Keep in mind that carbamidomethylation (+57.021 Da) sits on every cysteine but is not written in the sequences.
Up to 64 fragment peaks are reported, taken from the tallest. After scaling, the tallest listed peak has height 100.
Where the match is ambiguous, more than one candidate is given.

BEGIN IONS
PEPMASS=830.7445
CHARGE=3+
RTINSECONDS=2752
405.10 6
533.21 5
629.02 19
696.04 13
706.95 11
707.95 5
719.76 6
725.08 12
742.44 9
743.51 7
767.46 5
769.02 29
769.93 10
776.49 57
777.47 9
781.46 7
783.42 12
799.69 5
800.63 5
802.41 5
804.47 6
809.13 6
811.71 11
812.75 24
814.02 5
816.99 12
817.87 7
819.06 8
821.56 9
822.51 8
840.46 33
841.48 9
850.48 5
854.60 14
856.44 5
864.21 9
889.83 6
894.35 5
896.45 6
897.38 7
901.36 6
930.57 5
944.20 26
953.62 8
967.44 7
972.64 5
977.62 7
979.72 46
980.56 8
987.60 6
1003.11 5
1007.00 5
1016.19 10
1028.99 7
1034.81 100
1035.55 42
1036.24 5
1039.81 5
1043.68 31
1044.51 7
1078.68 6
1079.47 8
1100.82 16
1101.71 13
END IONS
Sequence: ADFAQACQDAGVRFIGPSPEVVR
Match confidence: 99%
Modified residues: only the fixed ones | Chemical formula: C108H168N32O34S | Precursor mass error: -0.2 ppm | Matched intensity: 33% | Backbone bonds with an ion: 12 of 22 | Observed mass: 2489.212 Da
Explained peaks: y18²⁺ 979.72, y8 840.46, y19²⁺ 1043.68, y17²⁺ 944.20, y11²⁺ 629.02, b16²⁺ 854.60, b13²⁺ 696.04, b15-H2O²⁺ 816.99, y7 783.42, y13²⁺ 706.95, y14²⁺ 742.44, y8 iso1 841.48, y16²⁺ 864.21, y20²⁺ 1079.47, y9 953.62, b4 405.10, b5 533.21

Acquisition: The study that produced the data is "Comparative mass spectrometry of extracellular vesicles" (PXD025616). The study's record names Homo sapiens and Mus musculus. The study profiles proteins on extracellular vesicles from highly and poorly metastatic breast cancer cell lines, human and mouse, to find metastasis-related EV cargo such as integrins. It also pulls down integrin alpha-v (ITGAV) and associated proteins from human breast cancer cell lysates to find proteins that may shuttle integrins into EVs. Sample details: treatment: ITGAV immunoprecipitation; extract: anti-ITGAV pull-down with streptavidin magnetic beads. Proteins were subjected to digestion with trypsin. Fragmentation was carried out by CID, with Orbitrap Fusion Lumos as the instrument. Expect fragment mass errors of up to 0.5 m/z.